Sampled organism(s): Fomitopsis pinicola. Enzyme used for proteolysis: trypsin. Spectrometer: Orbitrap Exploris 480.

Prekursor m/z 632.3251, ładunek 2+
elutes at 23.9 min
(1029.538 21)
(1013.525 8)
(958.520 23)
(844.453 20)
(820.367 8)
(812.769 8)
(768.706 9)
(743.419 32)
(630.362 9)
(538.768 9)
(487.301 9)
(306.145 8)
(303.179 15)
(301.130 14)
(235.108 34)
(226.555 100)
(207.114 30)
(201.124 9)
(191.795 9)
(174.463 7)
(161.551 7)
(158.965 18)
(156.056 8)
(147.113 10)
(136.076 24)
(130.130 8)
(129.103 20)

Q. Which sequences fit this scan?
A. YAANTGAQAIAGR (0.99)

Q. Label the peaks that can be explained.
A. 303.179 -> y(3); 487.301 -> y(5); 743.419 -> y(8); 844.453 -> y(9); 958.520 -> y(10); 1029.538 -> y(11); 235.108 -> b(2); 306.145 -> b(3); 207.114 -> a(2); 136.076 -> imm(Y)

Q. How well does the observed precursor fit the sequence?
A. The m/z should be 632.3257 in theory, so the error is -0.9 ppm.

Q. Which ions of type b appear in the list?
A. b2 and b3.

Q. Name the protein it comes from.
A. Small ribosomal subunit protein uS2 (RPS0, A0A165LE41, Daedalea quercina), residues 91 to 103 (shared; other genes: 1).